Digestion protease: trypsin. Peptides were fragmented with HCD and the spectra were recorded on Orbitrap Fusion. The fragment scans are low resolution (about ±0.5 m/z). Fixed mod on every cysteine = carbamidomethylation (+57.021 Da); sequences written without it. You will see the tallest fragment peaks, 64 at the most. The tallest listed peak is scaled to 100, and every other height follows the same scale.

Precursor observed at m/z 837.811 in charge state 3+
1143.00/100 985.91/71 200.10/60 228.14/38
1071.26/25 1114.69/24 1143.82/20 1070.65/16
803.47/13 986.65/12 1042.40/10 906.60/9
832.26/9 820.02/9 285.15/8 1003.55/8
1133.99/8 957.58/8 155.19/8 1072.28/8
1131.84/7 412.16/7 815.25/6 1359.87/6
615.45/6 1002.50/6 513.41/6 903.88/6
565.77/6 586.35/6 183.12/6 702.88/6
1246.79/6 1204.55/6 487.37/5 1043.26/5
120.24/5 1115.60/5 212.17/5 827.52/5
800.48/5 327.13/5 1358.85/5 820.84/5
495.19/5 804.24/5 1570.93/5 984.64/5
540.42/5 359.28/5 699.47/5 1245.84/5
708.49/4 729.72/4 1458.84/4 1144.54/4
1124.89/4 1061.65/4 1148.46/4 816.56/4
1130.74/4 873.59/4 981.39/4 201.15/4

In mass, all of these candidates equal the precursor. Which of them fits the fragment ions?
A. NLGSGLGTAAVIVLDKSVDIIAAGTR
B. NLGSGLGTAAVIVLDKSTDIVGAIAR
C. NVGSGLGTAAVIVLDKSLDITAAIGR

B, peptide NLGSGLGTAAVIVLDKSTDIVGAIAR.

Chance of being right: 99%
Assignments: 1143.00 -> y24²⁺ | 985.91 -> y20²⁺ | 200.10 -> a2 | 228.14 -> b2 | 1070.65 -> y22²⁺ | 1042.40 -> y21²⁺ | 906.60 -> y18²⁺ | 285.15 -> b3 | 1133.99 -> b24²⁺ or y24-H2O²⁺ | 1002.50 -> y10 | 586.35 -> y6 | 487.37 -> y5 | 1358.85 -> y13 | 1570.93 -> y15 | 984.64 -> y10-H2O | 359.28 -> y3 | 699.47 -> y7 | 1245.84 -> y12 | 729.72 -> y14²⁺ | 1061.65 -> y22-H2O²⁺ | 1130.74 -> y11